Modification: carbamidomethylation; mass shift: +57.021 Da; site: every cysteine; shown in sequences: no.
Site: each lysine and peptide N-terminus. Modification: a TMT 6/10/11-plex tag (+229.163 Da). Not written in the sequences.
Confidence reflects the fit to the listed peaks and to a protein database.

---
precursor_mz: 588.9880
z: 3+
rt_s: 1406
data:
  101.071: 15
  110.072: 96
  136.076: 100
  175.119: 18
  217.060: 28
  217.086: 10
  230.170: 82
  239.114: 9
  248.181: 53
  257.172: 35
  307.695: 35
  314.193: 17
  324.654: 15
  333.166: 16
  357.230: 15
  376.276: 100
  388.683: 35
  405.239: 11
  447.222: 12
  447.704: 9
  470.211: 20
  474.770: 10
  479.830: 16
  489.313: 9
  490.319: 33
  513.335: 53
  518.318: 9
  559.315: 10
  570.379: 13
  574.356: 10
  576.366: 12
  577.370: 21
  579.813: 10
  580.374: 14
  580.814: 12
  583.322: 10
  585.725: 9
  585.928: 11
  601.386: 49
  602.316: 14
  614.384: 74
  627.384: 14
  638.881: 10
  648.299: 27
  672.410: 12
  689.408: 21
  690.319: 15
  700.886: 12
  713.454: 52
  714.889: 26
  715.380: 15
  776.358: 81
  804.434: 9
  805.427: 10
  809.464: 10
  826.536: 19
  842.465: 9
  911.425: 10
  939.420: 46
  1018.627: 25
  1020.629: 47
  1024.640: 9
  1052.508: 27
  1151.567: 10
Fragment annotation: 101.071 [immonium Q] | 110.072 [immonium H] | 136.076 [immonium Y] | 230.170 [whole tag] | 239.114 [int. TH] | 257.172 [y2++] | 307.695 [y3++] | 357.230 [y4++] | 376.276 [y1] | 447.222 [b2] | 513.335 [y2] | 614.384 [y3] | 648.299 [b4] | 713.454 [y4] | 776.358 [b5] | 826.536 [y5] | 911.425 [a6] | 939.420 [b6] | 1052.508 [b7] | 1151.567 [b8]
Top hit: GCSNQYLVTHK
Probability correct: 0.99
Lower-ranked matches: none
Molecular formula: C71[13C]8H127N19[15N]2O22S | Theoretical neutral mass: 1763.9394 Da | Cleavages seen: 8 of 10 | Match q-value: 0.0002

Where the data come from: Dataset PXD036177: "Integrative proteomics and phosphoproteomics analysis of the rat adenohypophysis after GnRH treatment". The sample originates from Rattus norvegicus. Sample conditions: material: adenohypophysis; multiplexed conditions: negative control and GnRH (gonadorelin) treated. Enzymatic digestion was performed using trypsin. The instrument in this experiment was Q Exactive HF; ions were fragmented by HCD.